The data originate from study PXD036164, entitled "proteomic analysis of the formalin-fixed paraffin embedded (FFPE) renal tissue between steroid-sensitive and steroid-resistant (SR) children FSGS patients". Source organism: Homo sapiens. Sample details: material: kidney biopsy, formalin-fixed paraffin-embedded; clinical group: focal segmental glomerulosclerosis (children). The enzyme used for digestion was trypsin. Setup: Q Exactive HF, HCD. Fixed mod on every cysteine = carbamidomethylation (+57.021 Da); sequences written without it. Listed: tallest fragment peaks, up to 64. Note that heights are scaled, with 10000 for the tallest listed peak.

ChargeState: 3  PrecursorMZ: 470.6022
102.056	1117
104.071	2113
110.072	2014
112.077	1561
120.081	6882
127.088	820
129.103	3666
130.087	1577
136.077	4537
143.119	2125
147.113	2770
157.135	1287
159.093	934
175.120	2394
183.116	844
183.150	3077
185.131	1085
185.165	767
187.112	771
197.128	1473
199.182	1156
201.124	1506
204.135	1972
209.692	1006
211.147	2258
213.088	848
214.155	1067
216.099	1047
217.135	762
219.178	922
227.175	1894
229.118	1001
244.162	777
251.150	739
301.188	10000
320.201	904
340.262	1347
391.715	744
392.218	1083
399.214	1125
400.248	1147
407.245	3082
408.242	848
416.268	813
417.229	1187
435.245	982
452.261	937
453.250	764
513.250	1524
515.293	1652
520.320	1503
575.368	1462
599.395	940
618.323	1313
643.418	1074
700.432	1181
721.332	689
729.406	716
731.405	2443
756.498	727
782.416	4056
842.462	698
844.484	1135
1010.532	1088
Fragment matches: 110.072 is immonium H; 120.081 is immonium F; 129.103 is a1; 130.087 is y1-17; 147.113 is y1; 204.135 is y2; 301.188 is y3; 391.715 is b6^2; 407.245 is b3; 513.250 is internal HLFD; 520.320 is b4; 782.416 is b6; 1010.532 is b8
Top candidate: K(fo)IHLFDIDVPGK (0.75) or (fo)-KIHLFDIDVPGK (0.10)
Same sequence; the site is what is uncertain.
Precursor neutral mass: 1408.785 Da